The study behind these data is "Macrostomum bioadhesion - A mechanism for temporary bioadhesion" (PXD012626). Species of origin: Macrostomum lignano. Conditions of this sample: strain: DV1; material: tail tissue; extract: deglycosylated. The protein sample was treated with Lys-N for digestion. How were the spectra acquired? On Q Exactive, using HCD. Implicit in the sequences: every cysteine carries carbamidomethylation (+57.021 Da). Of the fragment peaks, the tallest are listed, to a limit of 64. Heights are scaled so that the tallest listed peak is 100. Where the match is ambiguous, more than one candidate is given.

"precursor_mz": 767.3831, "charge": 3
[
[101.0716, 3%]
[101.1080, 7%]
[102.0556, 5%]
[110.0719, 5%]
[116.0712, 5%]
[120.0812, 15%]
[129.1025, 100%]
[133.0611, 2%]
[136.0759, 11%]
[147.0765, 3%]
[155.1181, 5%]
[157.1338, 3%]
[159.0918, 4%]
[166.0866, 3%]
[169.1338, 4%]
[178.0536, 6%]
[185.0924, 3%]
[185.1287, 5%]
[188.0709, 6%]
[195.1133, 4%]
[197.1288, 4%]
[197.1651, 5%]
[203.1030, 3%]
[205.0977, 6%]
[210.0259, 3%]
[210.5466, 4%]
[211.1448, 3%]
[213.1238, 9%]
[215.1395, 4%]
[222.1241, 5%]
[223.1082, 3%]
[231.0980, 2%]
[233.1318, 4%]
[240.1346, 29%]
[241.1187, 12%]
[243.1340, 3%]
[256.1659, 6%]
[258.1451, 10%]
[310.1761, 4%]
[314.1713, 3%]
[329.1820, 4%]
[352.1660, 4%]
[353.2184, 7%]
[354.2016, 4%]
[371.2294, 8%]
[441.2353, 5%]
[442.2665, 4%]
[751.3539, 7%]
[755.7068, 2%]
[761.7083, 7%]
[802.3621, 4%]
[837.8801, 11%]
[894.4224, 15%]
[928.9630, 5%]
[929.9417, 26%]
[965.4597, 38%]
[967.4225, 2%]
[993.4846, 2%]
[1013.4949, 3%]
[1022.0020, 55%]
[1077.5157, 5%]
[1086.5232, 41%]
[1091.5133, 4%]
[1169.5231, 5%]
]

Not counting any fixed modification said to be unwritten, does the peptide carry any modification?
The answer is no.

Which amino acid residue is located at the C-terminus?
W (tryptophan).

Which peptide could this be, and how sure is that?
KELAALAYRDTTSENREFW, probability 99%

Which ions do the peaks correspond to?
101.1080 [a1]; 102.0556 [imm E]; 120.0812 [imm F]; 136.0759 [imm Y]; 157.1338 [int(LA-CO)]; 159.0918 [imm W]; 185.0924 [int(TT-H2O)]; 185.1287 [int(LA)]; 203.1030 [int(TT)]; 205.0977 [y1]; 213.1238 [b4-NH3 2+]; 215.1395 [int(EL-CO)]; 240.1346 [b2-H2O]; 241.1187 [b2-NH3]; 243.1340 [int(EL)]; 256.1659 [int(LAA)]; 258.1451 [b2]; 314.1713 [int(ELA)]; 352.1660 [y2]; 353.2184 [b3-H2O]; 354.2016 [b3-NH3]; 371.2294 [b3]; 442.2665 [b4]; 751.3539 [y5]; 761.7083 [prec-NH3 3+]; 802.3621 [y12 2+]; 837.8801 [y13 2+]; 894.4224 [y14 2+]; 929.9417 [y15 2+]; 965.4597 [y16 2+]; 967.4225 [y7]; 1013.4949 [y17-NH3 2+]; 1022.0020 [y17 2+]; 1077.5157 [y18-H2O 2+]; 1086.5232 [y18 2+]; 1169.5231 [y9]

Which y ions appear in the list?
y1, y2, y5, y7, y9, y12, y13, y14, y15, y16, y17 and y18.